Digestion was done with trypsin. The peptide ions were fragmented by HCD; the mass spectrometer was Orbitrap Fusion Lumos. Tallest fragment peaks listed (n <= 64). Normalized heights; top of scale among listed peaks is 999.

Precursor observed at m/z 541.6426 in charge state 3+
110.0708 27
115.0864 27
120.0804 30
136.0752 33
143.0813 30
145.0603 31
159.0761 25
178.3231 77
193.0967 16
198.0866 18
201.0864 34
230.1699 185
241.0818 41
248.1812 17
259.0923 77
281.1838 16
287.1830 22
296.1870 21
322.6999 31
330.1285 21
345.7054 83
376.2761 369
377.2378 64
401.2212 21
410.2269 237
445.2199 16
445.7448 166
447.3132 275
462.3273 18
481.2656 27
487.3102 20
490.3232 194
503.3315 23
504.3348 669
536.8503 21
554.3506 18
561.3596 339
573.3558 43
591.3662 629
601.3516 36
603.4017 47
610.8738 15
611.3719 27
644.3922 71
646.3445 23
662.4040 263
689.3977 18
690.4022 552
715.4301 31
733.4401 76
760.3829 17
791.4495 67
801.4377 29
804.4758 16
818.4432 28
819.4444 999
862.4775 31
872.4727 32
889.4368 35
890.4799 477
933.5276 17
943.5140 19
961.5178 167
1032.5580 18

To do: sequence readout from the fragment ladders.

From precursor m/z 541.6426 and charge 3+, the neutral mass comes to 1621.906 Da.

In the y series, reading runs from the C-terminus and begins at water plus a proton (19.018):
y1 376.2761: +357.2583 = K(+229.16)
y2 447.3132: +71.0371 = A
y3 504.3348: +57.0216 = G
y4 591.3662: +87.0314 = S
y5 662.4040: +71.0378 = A
y6 733.4401: +71.0361 = A
y7 804.4758: +71.0357 = A
y8 933.5276: +129.0518 = E
Spacing between the final y ion and MH+: 689.39 = a gap (residues unknown)

The b series goes from the N-terminus, and its starting value is a proton (1.007):
b1 377.2378: +376.2305 = F with the terminal +229.16
b2 490.3232: +113.0854 = L/I
b3 561.3596: +71.0364 = A
b4 690.4022: +129.0426 = E
b5 819.4444: +129.0422 = E
b6 890.4799: +71.0355 = A
b7 961.5178: +71.0379 = A
b8 1032.5580: +71.0402 = A

Answer: the peptide is (+229.16)-FIAEEAAASGAK(+229.16), with calculated mass 1621.908 Da. Telling L from I takes more than these masses.

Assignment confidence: 99%
Peaks accounted for:
- 376.2761: y1
- 447.3132: y2
- 504.3348: y3
- 591.3662: y4
- 296.1870: y4^2+
- 662.4040: y5
- 733.4401: y6
- 804.4758: y7
- 933.5276: y8
- 377.2378: b1
- 490.3232: b2
- 561.3596: b3
- 690.4022: b4
- 819.4444: b5
- 890.4799: b6
- 961.5178: b7
- 1032.5580: b8
- 487.3102: y3-NH3
- 573.3558: y4-H2O
- 287.1830: y4-H2O^2+
- 644.3922: y5-H2O
- 322.6999: y5-H2O^2+
- 715.4301: y6-H2O
- 801.4377: b5-H2O
- 872.4727: b6-H2O
- 943.5140: b7-H2O
- 462.3273: a2
- 791.4495: a5
- 115.0864: internal-AA-CO
- 143.0813: internal-AA
- 145.0603: internal-SG
- 159.0761: internal-AS
- 201.0864: internal-AE
- 241.0818: internal-EE-H2O
- 259.0923: internal-EE
- 330.1285: internal-AEE
- 120.0804: Imm-F
- 230.1699: cleaved tag